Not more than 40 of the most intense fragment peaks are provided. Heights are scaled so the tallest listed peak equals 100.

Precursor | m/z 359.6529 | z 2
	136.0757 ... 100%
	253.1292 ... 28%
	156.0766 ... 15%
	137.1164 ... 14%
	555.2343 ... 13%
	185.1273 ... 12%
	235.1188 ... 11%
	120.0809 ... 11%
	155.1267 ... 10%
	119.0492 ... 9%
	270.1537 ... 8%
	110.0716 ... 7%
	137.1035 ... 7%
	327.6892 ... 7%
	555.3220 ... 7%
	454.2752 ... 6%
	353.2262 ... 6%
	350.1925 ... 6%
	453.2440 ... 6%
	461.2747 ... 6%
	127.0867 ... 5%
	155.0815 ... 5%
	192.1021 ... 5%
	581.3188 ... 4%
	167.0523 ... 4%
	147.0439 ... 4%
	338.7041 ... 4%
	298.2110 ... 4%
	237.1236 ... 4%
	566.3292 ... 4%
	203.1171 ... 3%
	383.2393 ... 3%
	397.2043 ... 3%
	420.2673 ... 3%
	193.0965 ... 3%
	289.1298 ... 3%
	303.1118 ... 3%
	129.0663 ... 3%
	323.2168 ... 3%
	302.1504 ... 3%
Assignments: 156.0766 (y1+ +H), 253.1292 (y2+ +P), 555.2343 (y5+ +GMN), 235.1188 (y2-H2O+), 193.0965 (a2+), 303.1118 (internal GMN), 110.0716 (imm(H)), 136.0757 (imm(Y))
Sequences that fit: {"YGMNPH": "fairly high"}
Modifications: none; Molecular formula: C31H43N9O9S; Calculated monoisotopic mass: 717.2904 Da; Share of listed intensity explained: 50%; Cleavages seen: 3 of 5; Protein match: Bifunctional purine biosynthesis protein ATIC (ATIC, P31939); Position in protein: 208-213; Observed mass: 717.291 Da; Order not shown by the fragments: G2-N4

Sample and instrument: Species of origin: Homo sapiens. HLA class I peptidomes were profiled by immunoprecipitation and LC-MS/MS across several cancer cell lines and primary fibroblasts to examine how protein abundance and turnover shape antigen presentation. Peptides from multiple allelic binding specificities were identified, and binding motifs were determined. Recorded for this sample: strain: JY; material: cells; extract: HLA class I bound peptides (immunoprecipitation). Fragmentation method: HCD.